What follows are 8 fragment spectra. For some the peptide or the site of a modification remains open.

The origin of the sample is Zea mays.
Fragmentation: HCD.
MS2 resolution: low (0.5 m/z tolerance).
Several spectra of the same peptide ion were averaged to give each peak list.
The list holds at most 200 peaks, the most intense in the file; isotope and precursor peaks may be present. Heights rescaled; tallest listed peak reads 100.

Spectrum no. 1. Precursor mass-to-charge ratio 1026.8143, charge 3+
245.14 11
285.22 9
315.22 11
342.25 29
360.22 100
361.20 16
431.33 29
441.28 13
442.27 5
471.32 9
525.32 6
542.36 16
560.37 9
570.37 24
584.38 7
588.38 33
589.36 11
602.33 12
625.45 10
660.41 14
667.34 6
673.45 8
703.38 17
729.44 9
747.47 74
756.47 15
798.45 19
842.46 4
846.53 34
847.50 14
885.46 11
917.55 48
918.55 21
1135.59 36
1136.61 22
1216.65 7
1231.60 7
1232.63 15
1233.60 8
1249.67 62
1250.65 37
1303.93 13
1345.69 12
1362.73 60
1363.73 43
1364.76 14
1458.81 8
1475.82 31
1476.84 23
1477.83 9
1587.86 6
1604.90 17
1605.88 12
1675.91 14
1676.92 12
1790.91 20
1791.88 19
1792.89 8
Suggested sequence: MDIIDLEDETIDAEILNSMAVSNDHFK (confidence 0.99)
Modifications: none | Matched intensity: 81% | Residues whose order the peaks leave open: M1-I3, L6-I11, S18-M19, N23-D24, H25-K27
Annotation:
- y3, 431.33
- y5, 660.41
- y6, 747.47
- y7, 846.53
- y8, 917.55
- y10, 1135.59
- y11, 1249.67
- y11++, 625.45
- y12, 1362.73
- y13, 1475.82
- y14, 1604.90
- y15, 1675.91
- y16, 1790.91
- y23++, 1303.93
- b3, 360.22
- b5, 588.38
- y11-H2O, 1231.60
- y11-NH3, 1232.63
- y12-NH3, 1345.69
- y13-NH3, 1458.81
- y14-NH3, 1587.86
- b3-H2O, 342.25
- b5-H2O, 570.37
- a5, 560.37
- a6, 673.45
- b3 isotope, 361.20
- b5 isotope, 589.36
- y7 isotope, 847.50
- y8 isotope, 918.55
- y10 isotope, 1136.61
- y11-NH3 isotope, 1233.60
- y11 isotope, 1250.65
- y12 isotope, 1363.73
- y13 isotope, 1476.84
- y14 isotope, 1605.88
- y15 isotope, 1676.92
- y16 isotope, 1791.88

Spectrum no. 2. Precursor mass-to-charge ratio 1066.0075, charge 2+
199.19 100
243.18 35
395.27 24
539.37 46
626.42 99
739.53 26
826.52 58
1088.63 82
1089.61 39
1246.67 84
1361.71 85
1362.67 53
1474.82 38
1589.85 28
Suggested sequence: LLEGEDLDSAFDSISAFSSK (confidence 0.90)
Modifications: none | Matched intensity: 96% | Residues whose order the peaks leave open: L1-E5, S9-A10, F11-D12, A16-K20
Annotation:
- y5, 539.37
- y6, 626.42
- y7, 739.53
- y8, 826.52
- y10, 1088.63
- y12, 1246.67
- y13, 1361.71
- y14, 1474.82
- y15, 1589.85
- b4-H2O, 395.27
- a2, 199.19
- y10 isotope, 1089.61
- y13 isotope, 1362.67

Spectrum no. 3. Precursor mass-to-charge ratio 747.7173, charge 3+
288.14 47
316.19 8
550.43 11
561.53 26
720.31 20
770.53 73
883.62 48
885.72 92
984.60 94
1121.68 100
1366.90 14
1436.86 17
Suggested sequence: LSQ(deam)AAFGEAMLHTIGYIYVR (confidence 0.90)
Modifications: deamidation on Q3 | Matched intensity: 84% | Residues whose order the peaks leave open: L1-A5, F6-E8, A9-L11, G15-Y16, I17-R20
Annotation:
- y4, 550.43
- y6, 770.53
- y7, 883.62
- y8, 984.60
- y9, 1121.68
- y9++, 561.53
- y12, 1436.86
- y15++, 885.72

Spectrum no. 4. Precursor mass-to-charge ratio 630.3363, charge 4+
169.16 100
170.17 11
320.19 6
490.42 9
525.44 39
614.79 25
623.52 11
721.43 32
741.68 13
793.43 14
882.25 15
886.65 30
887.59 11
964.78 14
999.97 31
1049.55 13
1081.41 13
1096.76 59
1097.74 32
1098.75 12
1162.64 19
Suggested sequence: M(ox)LPSQSQHQQQLPLHGLTFAIK (confidence 0.60); something else (confidence 0.40)
Annotation:
- y8, 886.65
- y9, 999.97
- y10, 1096.76
- y19++, 1081.41
- y19+++, 721.43
- y17-H2O++, 964.78
- y16-H2O+++ or y16-NH3+++, 614.79
- y8 isotope, 887.59
- y10 isotope, 1097.74

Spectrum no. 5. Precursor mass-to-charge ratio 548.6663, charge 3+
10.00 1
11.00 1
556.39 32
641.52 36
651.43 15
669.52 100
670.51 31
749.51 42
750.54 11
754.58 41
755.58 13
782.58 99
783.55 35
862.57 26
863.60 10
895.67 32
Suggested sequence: RALTGGLIIVGSYVPK (confidence 0.90)
Modifications: none | Matched intensity: 90% | Residues whose order the peaks leave open: R1-G6, V10-K16
Annotation:
- y7, 749.51
- y8, 862.57
- b6, 556.39
- b7, 669.52
- b8, 782.58
- b9, 895.67
- a7, 641.52
- b13++ or b7-H2O, 651.43
- b7 isotope, 670.51
- y7 isotope, 750.54
- b8 isotope, 783.55
- y8 isotope, 863.60

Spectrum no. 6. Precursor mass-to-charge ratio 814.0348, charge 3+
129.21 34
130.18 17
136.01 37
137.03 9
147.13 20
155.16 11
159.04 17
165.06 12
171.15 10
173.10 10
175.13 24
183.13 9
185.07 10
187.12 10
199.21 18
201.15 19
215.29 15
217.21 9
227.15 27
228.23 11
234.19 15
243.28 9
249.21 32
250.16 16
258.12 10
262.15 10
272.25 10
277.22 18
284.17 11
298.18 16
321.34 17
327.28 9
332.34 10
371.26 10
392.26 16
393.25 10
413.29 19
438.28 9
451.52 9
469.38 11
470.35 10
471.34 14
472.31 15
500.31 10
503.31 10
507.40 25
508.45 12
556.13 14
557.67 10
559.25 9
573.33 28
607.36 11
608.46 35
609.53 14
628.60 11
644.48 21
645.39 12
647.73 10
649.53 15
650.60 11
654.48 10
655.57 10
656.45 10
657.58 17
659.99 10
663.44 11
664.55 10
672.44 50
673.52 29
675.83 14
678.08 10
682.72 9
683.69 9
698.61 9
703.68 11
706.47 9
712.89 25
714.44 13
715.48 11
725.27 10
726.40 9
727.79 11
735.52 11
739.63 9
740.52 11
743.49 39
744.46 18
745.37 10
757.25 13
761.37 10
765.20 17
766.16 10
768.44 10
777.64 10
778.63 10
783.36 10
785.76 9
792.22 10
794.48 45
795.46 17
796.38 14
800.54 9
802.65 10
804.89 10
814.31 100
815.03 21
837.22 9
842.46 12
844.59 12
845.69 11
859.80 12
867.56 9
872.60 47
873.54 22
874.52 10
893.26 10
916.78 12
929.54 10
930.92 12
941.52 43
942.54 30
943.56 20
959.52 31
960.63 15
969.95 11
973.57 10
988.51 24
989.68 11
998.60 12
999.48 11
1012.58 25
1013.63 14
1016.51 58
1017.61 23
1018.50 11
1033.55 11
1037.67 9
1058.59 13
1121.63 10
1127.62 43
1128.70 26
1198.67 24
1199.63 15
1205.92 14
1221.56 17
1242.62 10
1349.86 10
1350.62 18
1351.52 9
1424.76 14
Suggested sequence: RDAETVAESGPEADAFWTDASSK (confidence 0.99)
Modifications: none | Matched intensity: 40% | Residues whose order the peaks leave open: R1-D2, A3-E4
Annotation:
- y1, 147.13
- y2, 234.19
- y3, 321.34
- y4, 392.26
- y5, 507.40
- y6, 608.46
- y7, 794.48
- y8, 941.52
- y9, 1012.58
- y10, 1127.62
- y11, 1198.67
- y13, 1424.76
- y13++, 712.89
- b2, 272.25
- b4, 472.31
- b5, 573.33
- b6, 672.44
- b7, 743.49
- b8, 872.60
- b9, 959.52
- b10, 1016.51
- b11++, 557.67
- b12, 1242.62
- b13++, 657.58
- y2-NH3, 217.21
- b10-H2O, 998.60
- a1 or y1-H2O, 129.21
- imm W, 159.04
- y6 isotope, 609.53
- b6 isotope, 673.52
- b7 isotope, 744.46
- y7 isotope, 795.46
- b8 isotope, 873.54
- y8 isotope, 942.54
- b9 isotope, 960.63
- y9 isotope, 1013.63
- b10 isotope, 1017.61
- y10 isotope, 1128.70
- y11 isotope, 1199.63

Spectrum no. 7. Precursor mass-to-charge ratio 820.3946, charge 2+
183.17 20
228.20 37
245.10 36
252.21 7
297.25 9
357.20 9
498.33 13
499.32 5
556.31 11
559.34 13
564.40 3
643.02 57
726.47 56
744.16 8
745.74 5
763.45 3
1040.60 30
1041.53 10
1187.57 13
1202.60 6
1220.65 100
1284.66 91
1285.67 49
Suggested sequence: NLQPM(ox)ISNPMSTYK (confidence 0.99)
Modifications: oxidation on M5 | Matched intensity: 62% | Residues whose order the peaks leave open: I6-N8, P9-M10, S11-K14
Annotation:
- y4, 498.33
- y6, 726.47
- y9, 1040.60
- y10, 1187.57
- y11, 1284.66
- y11++, 643.02
- y13++, 763.45
- b2, 228.20
- y4 isotope, 499.32
- y9 isotope, 1041.53
- y11 isotope, 1285.67

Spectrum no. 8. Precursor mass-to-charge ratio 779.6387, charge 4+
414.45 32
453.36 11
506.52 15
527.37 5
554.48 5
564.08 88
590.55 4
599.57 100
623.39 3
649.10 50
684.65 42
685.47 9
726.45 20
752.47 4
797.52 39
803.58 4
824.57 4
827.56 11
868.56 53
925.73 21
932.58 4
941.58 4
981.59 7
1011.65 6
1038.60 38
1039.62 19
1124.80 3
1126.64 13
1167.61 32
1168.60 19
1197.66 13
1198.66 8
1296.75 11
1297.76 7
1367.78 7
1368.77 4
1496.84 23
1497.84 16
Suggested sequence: LRAHYDALADAVAEPAANVEGLAAEASEYK (confidence 0.90)
Modifications: none | Matched intensity: 90% | Residues whose order the peaks leave open: L1-A7, L8-A9, P15-N18, E25-K30
Annotation:
- y6, 726.45
- y9, 981.59
- y10, 1038.60
- y11, 1167.61
- b7, 827.56
- b7++, 414.45
- b9, 1011.65
- b9++, 506.52
- b10, 1126.64
- b10++, 564.08
- b11, 1197.66
- b11++, 599.57
- b12, 1296.75
- b12++, 649.10
- b13, 1367.78
- b13++, 684.65
- b14, 1496.84
- b18++, 925.73
- b22++, 1124.80
- b5-H2O, 623.39
- y7 or b15++, 797.52
- y8 or b17++, 868.56
- y11 isotope, 1168.60
- b11 isotope, 1198.66
- b12 isotope, 1297.76
- b13 isotope, 1368.77
- b14 isotope, 1497.84